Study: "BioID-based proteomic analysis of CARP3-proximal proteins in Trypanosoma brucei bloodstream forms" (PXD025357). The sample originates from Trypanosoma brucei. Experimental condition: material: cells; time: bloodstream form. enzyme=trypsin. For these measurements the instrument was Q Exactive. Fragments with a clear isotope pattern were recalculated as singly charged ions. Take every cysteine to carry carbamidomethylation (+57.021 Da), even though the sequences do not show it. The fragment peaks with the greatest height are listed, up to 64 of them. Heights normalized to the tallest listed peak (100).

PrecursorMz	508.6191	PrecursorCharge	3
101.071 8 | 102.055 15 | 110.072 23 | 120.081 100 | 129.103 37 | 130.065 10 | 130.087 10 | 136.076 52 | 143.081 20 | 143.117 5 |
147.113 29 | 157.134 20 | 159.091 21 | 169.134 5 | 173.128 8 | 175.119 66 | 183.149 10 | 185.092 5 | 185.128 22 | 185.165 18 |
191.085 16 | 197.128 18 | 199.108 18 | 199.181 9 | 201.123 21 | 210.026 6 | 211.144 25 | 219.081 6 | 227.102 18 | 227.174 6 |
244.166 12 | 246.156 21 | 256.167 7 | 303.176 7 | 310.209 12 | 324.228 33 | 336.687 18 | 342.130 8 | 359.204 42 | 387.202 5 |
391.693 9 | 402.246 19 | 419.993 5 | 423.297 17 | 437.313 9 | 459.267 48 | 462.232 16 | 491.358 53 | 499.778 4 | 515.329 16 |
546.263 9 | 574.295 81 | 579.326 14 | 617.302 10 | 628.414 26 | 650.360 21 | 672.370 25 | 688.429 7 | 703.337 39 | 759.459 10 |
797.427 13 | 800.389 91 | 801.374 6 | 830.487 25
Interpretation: VPLLISTPEDGVQR
P(correct): 99%
PTMs: none
Molecular formula: C67H114N18O22
Monoisotopic mass: 1522.8355 Da
Explained intensity: 36%
Stretches of unproven order: V1-P2, I5-T7
Ion assignments: {"Q immonium": 101.071, "E immonium": 102.055, "a2": 169.134, "y1": 175.119, "b2": 197.128, "y2": 303.176, "b3": 310.209, "int(PLL)": 324.228, "int(PED)": 342.130, "y7-H2O²⁺": 391.693, "y3": 402.246, "b4": 423.297, "int(PLLI)": 437.313, "y4": 459.267, "y5": 574.295, "y6": 703.337, "y7": 800.389}